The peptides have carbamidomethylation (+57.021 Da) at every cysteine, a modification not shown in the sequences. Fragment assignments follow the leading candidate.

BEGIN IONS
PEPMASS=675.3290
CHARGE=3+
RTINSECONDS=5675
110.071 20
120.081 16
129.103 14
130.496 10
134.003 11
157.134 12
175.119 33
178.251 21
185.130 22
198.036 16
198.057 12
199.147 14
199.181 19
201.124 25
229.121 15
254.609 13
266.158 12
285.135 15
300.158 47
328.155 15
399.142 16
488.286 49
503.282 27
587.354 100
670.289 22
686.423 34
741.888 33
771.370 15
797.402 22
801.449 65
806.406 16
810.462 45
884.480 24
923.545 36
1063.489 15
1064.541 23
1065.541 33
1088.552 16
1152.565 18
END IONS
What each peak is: 175.12 is y1 +R; 488.29 is y4 +AIE; 587.35 is y5 +V; 686.42 is y6 +V; 801.45 is y7 +D; 1152.57 is y10 +GFM(ox); 399.14 is b3 +TCH; 771.37 is b6 +KFP; 110.07 is imm(H); 120.08 is imm(F)
Sequence: TCHKFPTGFM(ox)DVVAIER
Probability: 99%
Other contenders: -
Modifications: oxidation on M10
Calculated monoisotopic mass: 2022.9656 Da
Precursor mass error: -0.2 ppm
Explained intensity: 38%
Bonds covered: 8 of 16
Species: Caenorhabditis elegans
Neutral mass: 2022.965 Da

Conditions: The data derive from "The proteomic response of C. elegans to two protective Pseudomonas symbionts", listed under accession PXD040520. Source species: Caenorhabditis elegans. About 1,500 worms per replicate were lysed with SDS/guanidinium buffer, sonicated with glass beads, reduced, alkylated and digested by SP3. Label-free DDA HCD nanoLC-MS/MS used a 2 h gradient on a 50 cm C18 column with an Orbitrap Fusion Lumos. The sample: material: whole body; genotype: wild type; treatment: Escherichia coli OP50 (control); time: 12 h post L4 (young adult); medium: peptone-free medium plates. Enzyme used for proteolysis: trypsin. Peptides were fragmented with HCD and the spectra were recorded on Orbitrap Fusion Lumos.